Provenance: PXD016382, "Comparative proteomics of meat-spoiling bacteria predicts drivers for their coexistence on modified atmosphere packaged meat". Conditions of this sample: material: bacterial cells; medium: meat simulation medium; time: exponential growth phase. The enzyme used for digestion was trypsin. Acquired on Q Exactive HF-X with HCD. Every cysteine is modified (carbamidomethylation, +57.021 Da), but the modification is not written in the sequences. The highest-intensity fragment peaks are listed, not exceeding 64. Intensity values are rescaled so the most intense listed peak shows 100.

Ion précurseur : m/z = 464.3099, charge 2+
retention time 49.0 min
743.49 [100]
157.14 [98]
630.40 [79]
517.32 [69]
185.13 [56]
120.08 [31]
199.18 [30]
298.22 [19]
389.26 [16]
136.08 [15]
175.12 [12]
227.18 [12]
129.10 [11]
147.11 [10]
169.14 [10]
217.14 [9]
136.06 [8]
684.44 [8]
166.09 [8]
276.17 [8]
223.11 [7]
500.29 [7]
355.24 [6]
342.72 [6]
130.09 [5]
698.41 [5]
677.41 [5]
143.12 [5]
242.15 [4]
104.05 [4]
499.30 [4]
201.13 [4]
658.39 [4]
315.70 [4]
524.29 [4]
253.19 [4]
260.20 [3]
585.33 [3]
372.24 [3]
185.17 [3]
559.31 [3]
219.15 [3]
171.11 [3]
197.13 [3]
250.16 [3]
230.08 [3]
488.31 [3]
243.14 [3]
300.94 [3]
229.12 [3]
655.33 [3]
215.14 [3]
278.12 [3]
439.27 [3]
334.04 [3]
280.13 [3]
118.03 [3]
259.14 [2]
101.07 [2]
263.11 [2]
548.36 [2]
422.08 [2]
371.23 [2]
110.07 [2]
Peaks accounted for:
m/z 743.49: y(6)
m/z 157.14: a(2)
m/z 630.40: y(5)
m/z 517.32: y(4)
m/z 185.13: b(2)
m/z 199.18: II-CO internal
m/z 298.22: b(3)
m/z 389.26: y(3)
m/z 175.12: y(1)
m/z 227.18: II internal
m/z 276.17: y(2)
m/z 500.29: y(4)-NH3
m/z 355.24: IIQ internal
m/z 242.15: IQ internal
m/z 499.30: y(4)-H2O
m/z 315.70: y(5)^2
m/z 197.13: LT-H2O internal
m/z 250.16: y(4)-H2O^2
m/z 215.14: LT internal
m/z 259.14: y(2)-NH3
m/z 101.07: imm. Q
First choice: AIIIQLTR
Conf.: 99%
Mods: none; Matched intensity: 71%; Bond coverage: 6 of 7; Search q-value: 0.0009; Protein's organism: Carnobacterium maltaromaticum